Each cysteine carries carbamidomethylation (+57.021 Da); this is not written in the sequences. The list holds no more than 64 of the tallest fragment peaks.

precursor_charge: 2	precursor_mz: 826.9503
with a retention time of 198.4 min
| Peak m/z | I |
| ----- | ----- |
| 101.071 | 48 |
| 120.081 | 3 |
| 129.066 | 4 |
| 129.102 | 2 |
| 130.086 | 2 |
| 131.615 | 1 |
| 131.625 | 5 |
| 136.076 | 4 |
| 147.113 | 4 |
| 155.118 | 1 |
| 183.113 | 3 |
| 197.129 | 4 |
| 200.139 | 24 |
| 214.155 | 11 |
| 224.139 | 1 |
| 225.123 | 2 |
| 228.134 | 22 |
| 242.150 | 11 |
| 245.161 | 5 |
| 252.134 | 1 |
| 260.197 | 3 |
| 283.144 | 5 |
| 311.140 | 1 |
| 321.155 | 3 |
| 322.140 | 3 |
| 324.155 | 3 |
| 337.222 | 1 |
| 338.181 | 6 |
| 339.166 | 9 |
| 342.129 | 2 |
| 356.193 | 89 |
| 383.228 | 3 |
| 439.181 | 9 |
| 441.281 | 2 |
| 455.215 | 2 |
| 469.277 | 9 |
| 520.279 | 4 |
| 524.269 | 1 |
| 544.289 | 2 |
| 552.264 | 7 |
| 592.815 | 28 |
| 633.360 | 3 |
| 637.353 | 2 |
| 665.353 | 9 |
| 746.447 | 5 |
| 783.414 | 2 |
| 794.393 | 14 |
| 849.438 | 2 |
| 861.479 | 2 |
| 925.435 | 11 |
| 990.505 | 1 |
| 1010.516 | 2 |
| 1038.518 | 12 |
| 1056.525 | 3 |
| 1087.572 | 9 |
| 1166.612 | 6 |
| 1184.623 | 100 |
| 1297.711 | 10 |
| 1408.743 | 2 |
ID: NLQIPPEDLIEMLK (secure, 99%)
Formula: C74H125N17O23S
Calculated monoisotopic mass: 1651.8855 Da
Mass error: +0.3 ppm
Matched intensity: 82%
Cleavages seen: 10 of 13
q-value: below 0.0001
From protein: Secretogranin-2 (SCG2, P13521)
Order taken from the database: N1-L2, P6-E7, E11-M12
Fragment assignments: 101.07 is immonium Q | 129.10 is y1-H2O | 130.09 is y1-NH3 | 147.11 is y1 | 200.14 is a2 | 214.16 is int LQ-CO | 228.13 is b2 | 242.15 is int LQ | 260.20 is y2 | 324.16 is int PPE | 338.18 is b3-H2O | 339.17 is b3-NH3 | 342.13 is int PED | 356.19 is b3 | 439.18 is int PPED | 441.28 is a4 | 455.22 is int PEDL | 469.28 is b4 | 520.28 is y4 | 544.29 is y9++ | 552.26 is int PPEDL | 592.82 is y10++ | 633.36 is y5 | 665.35 is int PPEDLI | 746.45 is y6 | 861.48 is y7 | 1087.57 is y9 | 1166.61 is y10-H2O | 1184.62 is y10 | 1297.71 is y11 | 1408.74 is y12-NH3

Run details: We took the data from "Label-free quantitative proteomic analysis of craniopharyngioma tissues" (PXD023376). The sample was obtained from Homo sapiens. Frozen tumor tissue digested with trypsin; label-free nanoLC-MS/MS on Ultimate 3000 RSLC with EASY-Spray C18 50 cm column coupled to Q Exactive Plus, data-dependent top-15 HCD acquisition. The sample: material: tumor tissue; clinical group: adamantinomatous craniopharyngioma. Digested with trypsin. Fragmentation: HCD; instrument: Q Exactive Plus.